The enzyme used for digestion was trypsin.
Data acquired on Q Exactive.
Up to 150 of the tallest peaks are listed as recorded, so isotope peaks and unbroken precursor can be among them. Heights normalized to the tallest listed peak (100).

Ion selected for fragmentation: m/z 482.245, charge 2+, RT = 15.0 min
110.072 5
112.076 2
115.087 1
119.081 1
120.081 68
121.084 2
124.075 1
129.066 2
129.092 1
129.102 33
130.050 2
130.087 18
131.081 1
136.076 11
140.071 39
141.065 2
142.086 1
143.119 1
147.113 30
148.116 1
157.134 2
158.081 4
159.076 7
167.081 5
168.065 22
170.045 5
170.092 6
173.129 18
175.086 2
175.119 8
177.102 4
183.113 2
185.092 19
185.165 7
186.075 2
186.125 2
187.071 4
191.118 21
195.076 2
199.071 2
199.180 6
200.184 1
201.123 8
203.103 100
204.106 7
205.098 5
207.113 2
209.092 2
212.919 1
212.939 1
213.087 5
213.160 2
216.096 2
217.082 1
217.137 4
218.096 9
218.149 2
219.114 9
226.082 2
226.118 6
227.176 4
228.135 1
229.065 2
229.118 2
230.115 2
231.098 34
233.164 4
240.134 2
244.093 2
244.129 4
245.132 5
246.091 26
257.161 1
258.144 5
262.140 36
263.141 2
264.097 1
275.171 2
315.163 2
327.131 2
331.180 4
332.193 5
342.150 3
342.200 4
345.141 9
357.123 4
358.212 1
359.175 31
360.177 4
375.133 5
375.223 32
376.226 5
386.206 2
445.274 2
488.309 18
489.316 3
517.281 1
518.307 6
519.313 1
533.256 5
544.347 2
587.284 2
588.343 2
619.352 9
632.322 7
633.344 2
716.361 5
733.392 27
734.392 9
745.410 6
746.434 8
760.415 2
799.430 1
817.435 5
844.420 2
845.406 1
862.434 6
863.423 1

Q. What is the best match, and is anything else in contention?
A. TENMLLDK
Confidence: firm, 99%

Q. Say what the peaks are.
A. 203.103 -> a2, 262.140 -> y2, 231.098 -> b2, 129.102 -> y1-H2O, 375.223 -> y3, 359.175 -> int NML, 147.113 -> y1, 733.392 -> y6, 488.309 -> y4, 130.087 -> y1-NH3, 734.392 -> y6 M+1, 345.141 -> b3, 619.352 -> y5, 204.106 -> a2 M+1, 862.434 -> y7, 716.361 -> y6-NH3, 213.087 -> b2-H2O, 375.133 -> int ENM, 376.226 -> y3 M+1, 244.129 -> y2-H2O, 342.200 -> int LLD, 357.123 -> int ENM-H2O, 360.177 -> int NML M+1, 489.316 -> y4 M+1, 327.131 -> b3-H2O, 844.420 -> y7-H2O, 263.141 -> y2 M+1, 845.406 -> y7-NH3, 148.116 -> y1 M+1

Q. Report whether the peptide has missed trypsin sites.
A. The peptide contains none.